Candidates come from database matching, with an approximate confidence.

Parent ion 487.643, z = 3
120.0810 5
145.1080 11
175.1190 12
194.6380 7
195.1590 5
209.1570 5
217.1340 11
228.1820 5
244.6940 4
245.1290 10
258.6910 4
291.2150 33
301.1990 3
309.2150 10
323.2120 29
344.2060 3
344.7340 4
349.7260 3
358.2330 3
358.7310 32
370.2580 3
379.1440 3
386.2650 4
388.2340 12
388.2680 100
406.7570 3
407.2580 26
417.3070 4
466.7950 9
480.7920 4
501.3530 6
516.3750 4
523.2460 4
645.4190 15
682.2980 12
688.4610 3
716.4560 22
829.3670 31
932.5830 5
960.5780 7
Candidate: (+144.10)-K(+144.10)VEAPFIPK(+144.10), very strong, 99%
PTMs: an iTRAQ 4-plex tag on the N-terminus, an iTRAQ 4-plex tag on K1 and an iTRAQ 4-plex tag on K9 | Molecular formula: C62[13C]9H117N14[15N]3O15 | Monoisotopic mass: 1459.9128 Da | Intensity explained: 73% | Backbone bonds with an ion: 8 of 8 | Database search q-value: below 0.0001
Peak assignments: 291.22 (y1); 388.27 (y2); 194.64 (y2^2); 501.35 (y3); 417.31 (b1); 209.16 (b1^2); 516.38 (b2); 258.69 (b2^2); 645.42 (b3); 323.21 (b3^2); 716.46 (b4); 358.73 (b4^2); 407.26 (b5^2); 960.58 (b6); 480.79 (b6^2); 370.26 (y2-18); 349.73 (b4-18^2); 688.46 (a4); 932.58 (a6); 217.13 (int(PF-28)); 245.13 (int(PF)); 120.08 (immonium F); 145.11 (intact tag)

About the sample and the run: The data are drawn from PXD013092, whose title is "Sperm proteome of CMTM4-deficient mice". Sample origin: Mus musculus. Experimental condition: material: sperm; itraq mix: Cmtm4 knockout and wild type. Enzyme: trypsin. The peptides were measured on Q Exactive.